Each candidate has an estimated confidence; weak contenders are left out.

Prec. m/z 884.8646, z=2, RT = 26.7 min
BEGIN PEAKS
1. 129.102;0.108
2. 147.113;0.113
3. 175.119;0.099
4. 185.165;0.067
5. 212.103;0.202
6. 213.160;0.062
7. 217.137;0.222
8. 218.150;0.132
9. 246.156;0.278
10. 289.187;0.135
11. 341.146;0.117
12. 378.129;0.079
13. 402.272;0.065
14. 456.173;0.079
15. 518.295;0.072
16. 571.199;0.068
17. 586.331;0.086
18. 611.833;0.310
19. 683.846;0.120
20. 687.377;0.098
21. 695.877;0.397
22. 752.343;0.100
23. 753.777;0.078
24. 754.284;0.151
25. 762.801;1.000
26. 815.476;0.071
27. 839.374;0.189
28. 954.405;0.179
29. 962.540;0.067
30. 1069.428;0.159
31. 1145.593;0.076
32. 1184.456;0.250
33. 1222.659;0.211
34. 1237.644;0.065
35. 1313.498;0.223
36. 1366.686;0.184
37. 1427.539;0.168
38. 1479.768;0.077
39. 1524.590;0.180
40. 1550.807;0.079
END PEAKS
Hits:
1. MLPNEDDDSCMTLER | 0.99
Elemental formula: C69H113N19O29S3
Calculated monoisotopic mass: 1767.7114 Da
Error: +1.9 ppm
Explained intensity: 54%
Cleavages seen: 10 of 14
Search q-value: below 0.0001
Source protein: Dihydrolipoyl dehydrogenase (Amuc_1689, B2UM63)
Residues: 207-221
Peak assignments:
BEGIN PEAKS
1. 129.102;0.108 "?"
2. 147.113;0.113 "?"
3. 175.119;0.099 "y1"
4. 185.165;0.067 "?"
5. 212.103;0.202 "internal-PN"
6. 213.160;0.062 "?"
7. 217.137;0.222 "a2"
8. 218.150;0.132 "?"
9. 246.156;0.278 "?"
10. 289.187;0.135 "?"
11. 341.146;0.117 "internal-PNE"
12. 378.129;0.079 "?"
13. 402.272;0.065 "?"
14. 456.173;0.079 "internal-PNED"
15. 518.295;0.072 "y4"
16. 571.199;0.068 "internal-PNEDD"
17. 586.331;0.086 "?"
18. 611.833;0.310 "?"
19. 683.846;0.120 "?"
20. 687.377;0.098 "?"
21. 695.877;0.397 "?"
22. 752.343;0.100 "y6"
23. 753.777;0.078 "?"
24. 754.284;0.151 "y13-NH3++"
25. 762.801;1.000 "y13++"
26. 815.476;0.071 "?"
27. 839.374;0.189 "y7"
28. 954.405;0.179 "y8"
29. 962.540;0.067 "?"
30. 1069.428;0.159 "y9"
31. 1145.593;0.076 "?"
32. 1184.456;0.250 "y10"
33. 1222.659;0.211 "?"
34. 1237.644;0.065 "?"
35. 1313.498;0.223 "y11"
36. 1366.686;0.184 "?"
37. 1427.539;0.168 "y12"
38. 1479.768;0.077 "?"
39. 1524.590;0.180 "y13"
40. 1550.807;0.079 "?"
END PEAKS
Another precursor seems to contribute: DFDPAPYFKTPKDAR, charge 2, m/z 884.44; its peaks: y2 246.156, b3 378.129, y5 586.331, y6 687.377, y7 815.476, y8 962.540, y10 1222.659

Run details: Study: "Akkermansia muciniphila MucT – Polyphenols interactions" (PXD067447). This sample is of Akkermansia muciniphila ATCC BAA-835 origin. Sample conditions: strain: MucT (ATCC BAA-835); material: cells; medium: basal medium; treatment: vehicle control; time: 21 h. Proteolysis: trypsin. Instrument and fragmentation method: Orbitrap Exploris 480, HCD.